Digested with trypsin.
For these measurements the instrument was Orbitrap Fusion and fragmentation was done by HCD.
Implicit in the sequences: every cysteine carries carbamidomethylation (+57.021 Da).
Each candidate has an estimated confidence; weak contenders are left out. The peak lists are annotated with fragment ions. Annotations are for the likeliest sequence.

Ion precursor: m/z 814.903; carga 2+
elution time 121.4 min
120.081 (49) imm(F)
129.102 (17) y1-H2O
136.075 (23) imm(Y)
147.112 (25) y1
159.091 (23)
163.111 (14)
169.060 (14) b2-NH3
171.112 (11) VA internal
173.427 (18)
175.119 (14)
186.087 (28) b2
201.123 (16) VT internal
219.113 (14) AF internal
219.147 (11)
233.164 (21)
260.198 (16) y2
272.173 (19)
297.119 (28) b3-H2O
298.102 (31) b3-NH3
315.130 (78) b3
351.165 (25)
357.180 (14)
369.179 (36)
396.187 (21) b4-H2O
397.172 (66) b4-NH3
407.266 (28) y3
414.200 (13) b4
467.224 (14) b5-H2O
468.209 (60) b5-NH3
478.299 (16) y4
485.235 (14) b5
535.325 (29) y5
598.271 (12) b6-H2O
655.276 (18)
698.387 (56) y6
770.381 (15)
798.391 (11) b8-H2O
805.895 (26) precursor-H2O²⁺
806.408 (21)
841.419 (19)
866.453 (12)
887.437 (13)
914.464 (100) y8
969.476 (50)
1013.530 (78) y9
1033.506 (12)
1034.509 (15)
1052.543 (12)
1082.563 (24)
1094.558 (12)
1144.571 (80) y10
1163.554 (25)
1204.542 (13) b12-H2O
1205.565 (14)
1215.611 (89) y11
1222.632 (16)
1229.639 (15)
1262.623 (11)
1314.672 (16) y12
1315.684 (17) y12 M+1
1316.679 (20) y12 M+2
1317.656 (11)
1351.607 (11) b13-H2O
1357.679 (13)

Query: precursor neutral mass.
From (m/z − 1.00728) × 2 we get 1627.791 Da.

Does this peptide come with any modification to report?
None.

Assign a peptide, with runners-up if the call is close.
QGEVAMVTDYGAFIK [99%]

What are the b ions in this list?
b2, b3, b4 and b5.